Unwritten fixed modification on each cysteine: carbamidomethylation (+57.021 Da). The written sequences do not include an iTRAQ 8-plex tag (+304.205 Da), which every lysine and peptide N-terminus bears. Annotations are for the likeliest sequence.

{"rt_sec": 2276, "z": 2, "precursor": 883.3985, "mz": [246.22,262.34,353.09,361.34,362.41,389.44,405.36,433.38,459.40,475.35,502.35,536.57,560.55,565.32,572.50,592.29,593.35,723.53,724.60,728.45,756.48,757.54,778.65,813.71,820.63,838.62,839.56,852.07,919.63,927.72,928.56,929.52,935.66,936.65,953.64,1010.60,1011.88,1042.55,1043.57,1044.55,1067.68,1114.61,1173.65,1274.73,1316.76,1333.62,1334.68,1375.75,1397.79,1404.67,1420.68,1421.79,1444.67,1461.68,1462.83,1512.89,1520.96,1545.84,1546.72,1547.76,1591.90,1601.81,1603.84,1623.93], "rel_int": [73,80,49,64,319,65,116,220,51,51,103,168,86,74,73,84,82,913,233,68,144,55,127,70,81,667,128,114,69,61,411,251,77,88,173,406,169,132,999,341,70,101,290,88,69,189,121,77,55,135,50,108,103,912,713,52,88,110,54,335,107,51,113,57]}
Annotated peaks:
- y2 +AR, 246.22
- y6, 723.53
- y7 +D, 838.62
- y8 +D, 953.64
- y9 +G, 1010.60
- y10 +Y, 1173.65
- y11 +C, 1333.62
- y12 +A, 1404.67
- b1 +G, 362.41
- b2 +A, 433.38
- b4 +CY, 756.48
- b5 +G, 813.71
- b6 +D, 928.56
- b7 +D, 1043.57
- b8 +A, 1114.61
- b9 +C, 1274.73
- b10 +F, 1421.79
- b12 +VA, 1591.90
- y4-NH3, 475.35
- y8-H2O, 935.66
- y11-NH3, 1316.76
- a2, 405.36
- a3, 565.32
- a4, 728.45
- y6 isotope, 724.60
- b4 isotope, 757.54
- y7 isotope, 839.56
- b6 isotope, 929.52
- b7 isotope, 1044.55
- y11 isotope, 1334.68
Interpretation: GACYGDDACFVAR
Certainty: confident
Modified residues: only the fixed ones
Explained intensity: 60%
Bond coverage: 12 of 12
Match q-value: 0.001
Protein: Protein phosphatase (Pptc7, A6J1A7)

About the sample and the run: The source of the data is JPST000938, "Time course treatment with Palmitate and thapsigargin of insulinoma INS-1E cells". Material from Rattus rattus was analysed. The sample: material: INS-1E insulinoma cells; strain: INS-1E. The peptides come from proteins digested with trypsin. The mass spectrometer used was LTQ Orbitrap Velos, with CID as the fragmentation method. Low-resolution MS/MS; allow 0.5 m/z on fragment masses.